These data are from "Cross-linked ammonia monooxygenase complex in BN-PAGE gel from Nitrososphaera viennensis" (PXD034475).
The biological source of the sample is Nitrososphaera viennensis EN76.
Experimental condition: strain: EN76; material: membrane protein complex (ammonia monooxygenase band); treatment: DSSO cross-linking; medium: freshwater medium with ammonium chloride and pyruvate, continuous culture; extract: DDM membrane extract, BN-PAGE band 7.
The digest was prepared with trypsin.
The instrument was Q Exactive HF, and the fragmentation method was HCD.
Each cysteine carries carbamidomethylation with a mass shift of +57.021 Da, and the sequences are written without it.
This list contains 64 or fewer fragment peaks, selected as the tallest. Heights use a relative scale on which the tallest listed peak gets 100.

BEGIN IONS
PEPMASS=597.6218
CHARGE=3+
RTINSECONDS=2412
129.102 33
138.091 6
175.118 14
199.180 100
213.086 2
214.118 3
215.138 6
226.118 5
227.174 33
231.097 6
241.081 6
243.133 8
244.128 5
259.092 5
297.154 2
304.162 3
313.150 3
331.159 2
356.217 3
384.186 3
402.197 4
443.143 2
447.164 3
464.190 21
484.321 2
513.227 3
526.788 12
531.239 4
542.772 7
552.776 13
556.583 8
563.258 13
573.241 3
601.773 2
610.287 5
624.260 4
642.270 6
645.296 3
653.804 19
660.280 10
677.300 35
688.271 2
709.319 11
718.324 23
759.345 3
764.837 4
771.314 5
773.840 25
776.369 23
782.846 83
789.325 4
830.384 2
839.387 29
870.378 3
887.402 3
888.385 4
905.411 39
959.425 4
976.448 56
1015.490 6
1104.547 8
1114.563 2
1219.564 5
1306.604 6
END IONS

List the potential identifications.
LLEESDKAEVNVCER
Est. probability: 99%

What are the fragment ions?
175.118,y1
199.180,a2
214.118,VN internal
215.138,LE-CO internal
227.174,b2
231.097,EE-CO internal
241.081,EE-H2O internal
243.133,LE internal
244.128,DK internal
259.092,EE internal
304.162,y2
313.150,SDK-H2O internal
331.159,SDK internal
356.217,b3
402.197,SDKA internal
447.164,y3-NH3
464.190,y3
552.776,y9++
563.258,y4
601.773,y10-NH3++
610.287,y10++
645.296,y11-NH3++
653.804,y11++
660.280,y5-NH3
677.300,y5
709.319,y12-H2O++
718.324,y12++
759.345,y6-NH3
773.840,y13-H2O++
776.369,y6
782.846,y13++
830.384,y14-H2O++
839.387,y14++
887.402,y7-H2O
888.385,y7-NH3
905.411,y7
959.425,y8-NH3
976.448,y8
1015.490,b9
1104.547,y9
1114.563,b10
1219.564,y10
1306.604,y11

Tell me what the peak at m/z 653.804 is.
The peak at m/z 653.804 is y11++: the last 11 residues (SDKAEVNVCER), charge 2+.

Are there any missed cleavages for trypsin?
Yes; the enzyme missed 1, after K7.